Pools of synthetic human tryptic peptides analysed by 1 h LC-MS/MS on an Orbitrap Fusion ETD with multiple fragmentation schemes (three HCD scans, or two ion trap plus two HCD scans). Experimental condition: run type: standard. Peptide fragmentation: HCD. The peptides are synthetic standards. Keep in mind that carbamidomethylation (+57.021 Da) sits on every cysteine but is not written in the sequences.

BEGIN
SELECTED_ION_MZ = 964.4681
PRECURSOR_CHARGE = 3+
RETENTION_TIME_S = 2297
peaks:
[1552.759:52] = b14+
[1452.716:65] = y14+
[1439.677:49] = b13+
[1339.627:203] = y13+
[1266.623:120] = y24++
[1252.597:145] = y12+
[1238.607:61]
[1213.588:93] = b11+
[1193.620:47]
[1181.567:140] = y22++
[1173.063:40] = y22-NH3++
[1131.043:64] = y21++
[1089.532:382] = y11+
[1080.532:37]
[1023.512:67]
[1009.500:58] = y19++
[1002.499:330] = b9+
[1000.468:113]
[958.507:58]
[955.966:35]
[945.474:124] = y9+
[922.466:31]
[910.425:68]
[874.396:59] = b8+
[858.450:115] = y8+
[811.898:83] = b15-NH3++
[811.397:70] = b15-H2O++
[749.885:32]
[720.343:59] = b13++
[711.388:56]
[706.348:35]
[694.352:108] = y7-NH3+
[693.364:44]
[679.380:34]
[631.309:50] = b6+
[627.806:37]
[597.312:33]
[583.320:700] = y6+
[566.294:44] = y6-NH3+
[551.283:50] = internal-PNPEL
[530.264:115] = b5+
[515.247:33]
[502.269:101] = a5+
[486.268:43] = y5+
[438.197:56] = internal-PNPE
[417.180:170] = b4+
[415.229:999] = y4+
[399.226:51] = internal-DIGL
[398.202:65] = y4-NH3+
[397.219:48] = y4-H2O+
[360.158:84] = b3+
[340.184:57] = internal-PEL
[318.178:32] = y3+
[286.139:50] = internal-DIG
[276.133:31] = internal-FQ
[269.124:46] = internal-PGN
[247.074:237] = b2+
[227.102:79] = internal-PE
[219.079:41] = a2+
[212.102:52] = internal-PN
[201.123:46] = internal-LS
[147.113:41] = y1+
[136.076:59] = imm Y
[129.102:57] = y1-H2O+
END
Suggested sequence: MDIGLTNEKPNPELSYSGSFQPAPGNK
P(correct): 0.99
Modified residues: none
Molecular formula: C126H195N33O43S
Theoretical neutral mass: 2890.3807 Da
Mass error: +0.6 ppm
Explained intensity: 88%
Bonds covered: 19 of 26
Order not shown by the fragments: M1-D2, N7-E8, P10-N11, P12-E13, S17-G18, F20-Q21, G25-N26